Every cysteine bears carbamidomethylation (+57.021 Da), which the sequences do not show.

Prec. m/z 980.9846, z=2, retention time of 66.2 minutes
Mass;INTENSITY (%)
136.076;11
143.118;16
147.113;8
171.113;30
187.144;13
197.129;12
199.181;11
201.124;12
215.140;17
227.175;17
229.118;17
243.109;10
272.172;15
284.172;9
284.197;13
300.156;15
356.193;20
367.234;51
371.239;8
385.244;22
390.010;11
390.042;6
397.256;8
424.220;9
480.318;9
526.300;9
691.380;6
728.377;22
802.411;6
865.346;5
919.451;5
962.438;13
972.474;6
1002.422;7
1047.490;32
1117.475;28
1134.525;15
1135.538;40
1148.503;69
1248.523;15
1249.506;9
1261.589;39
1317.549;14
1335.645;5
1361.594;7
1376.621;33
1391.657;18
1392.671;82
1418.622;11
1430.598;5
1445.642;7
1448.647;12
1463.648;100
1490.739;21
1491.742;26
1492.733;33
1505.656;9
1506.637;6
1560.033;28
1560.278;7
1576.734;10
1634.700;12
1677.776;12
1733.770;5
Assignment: AVLTISDLGECFEELHK
Assignment confidence: almost certain
Next best: none close
PTMs: only the fixed ones | Calculated monoisotopic mass: 1959.9612 Da | Precursor error: -3.3 ppm | Share of listed intensity explained: 47% | Bond coverage: 13 of 16 | Precursor neutral mass: 1959.955 Da | Stretches of unproven order: A1-V2, G9-E10, F12-E13
Peak labels:
mz,ion
143.118,a2
147.113,y1
171.113,b2
187.144,internal LT-CO
197.129,internal LT-H2O
201.124,internal IS
215.140,internal LT
229.118,internal DL
284.172,y2
284.197,b3
300.156,internal LGE
367.234,b4-H2O
385.244,b4
397.256,y3
480.318,b5-H2O
526.300,y4
802.411,y6
962.438,y7
972.474,precursor-NH3++
1148.503,y9
1261.589,y10
1376.621,y11
1445.642,y12-H2O
1463.648,y12
1576.734,y13

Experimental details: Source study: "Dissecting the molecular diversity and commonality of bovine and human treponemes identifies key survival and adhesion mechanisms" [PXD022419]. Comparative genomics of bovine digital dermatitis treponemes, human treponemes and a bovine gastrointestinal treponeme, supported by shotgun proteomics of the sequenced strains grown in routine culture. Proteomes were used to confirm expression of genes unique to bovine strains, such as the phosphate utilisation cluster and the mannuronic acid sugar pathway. Proteins were digested with trypsin. MS used: Q Exactive.